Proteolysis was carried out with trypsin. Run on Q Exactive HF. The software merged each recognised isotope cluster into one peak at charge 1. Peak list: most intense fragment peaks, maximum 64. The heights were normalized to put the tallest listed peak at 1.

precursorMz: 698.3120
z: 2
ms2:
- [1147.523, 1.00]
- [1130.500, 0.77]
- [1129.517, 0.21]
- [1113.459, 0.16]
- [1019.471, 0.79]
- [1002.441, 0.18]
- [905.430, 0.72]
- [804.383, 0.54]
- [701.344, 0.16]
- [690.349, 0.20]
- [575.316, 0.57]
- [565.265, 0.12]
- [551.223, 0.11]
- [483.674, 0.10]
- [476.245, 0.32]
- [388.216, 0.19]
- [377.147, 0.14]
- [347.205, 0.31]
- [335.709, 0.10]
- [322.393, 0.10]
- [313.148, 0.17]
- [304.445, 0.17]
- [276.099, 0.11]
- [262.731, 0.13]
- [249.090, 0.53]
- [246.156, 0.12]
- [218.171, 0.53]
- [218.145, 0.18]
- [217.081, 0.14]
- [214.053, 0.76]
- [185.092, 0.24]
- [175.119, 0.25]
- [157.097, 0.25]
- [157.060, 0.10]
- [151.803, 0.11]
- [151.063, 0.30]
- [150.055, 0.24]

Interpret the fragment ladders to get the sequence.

The precursor at m/z 698.3120 with charge 2+ has a neutral mass of 1394.609 Da.

From the C-terminus, the y series, with water plus one proton (19.018) as its origin:
y1 175.119: +156.101 = R
y2 246.156: +71.037 = A
y3 347.205: +101.049 = T
y4 476.245: +129.040 = E
y5 575.316: +99.071 = V
y6 690.349: +115.033 = D
y7 804.383: +114.034 = N
y8 905.430: +101.047 = T
y9 1019.471: +114.041 = N
y10 1147.523: +128.052 = Q
Taking the last y ion from MH+ leaves 248.09 = possibly M(+15.99) + T

b series | from N-terminus | start H+ (1.007):
b2 249.090: +248.083 = possibly M(+15.99) + T
b3 377.147: +128.057 = Q

That gives {248.083}QNTNDVETAR; these steps do not settle the rest.

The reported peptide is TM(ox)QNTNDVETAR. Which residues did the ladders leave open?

Gap 248.083 -> TM(ox) (248.083)
The whole peptide comes to 1394.610 Da, against 1394.609 measured.

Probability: 99%
Marked peaks: 1147.523 is y10+, 1019.471 is y9+, 1130.500 is y10-NH3+, 905.430 is y8+, 575.316 is y5+, 804.383 is y7+, 249.090 is b2+, 476.245 is y4+, 347.205 is y3+, 175.119 is y1+, 185.092 is b2-CH4SO+, 1129.517 is y10-H2O+, 690.349 is y6+, 1002.441 is y9-NH3+, 313.148 is b3-CH4SO+, 377.147 is b3+, 565.265 is y10-H2O++, 246.156 is y2+, 276.099 is int M(ox)Q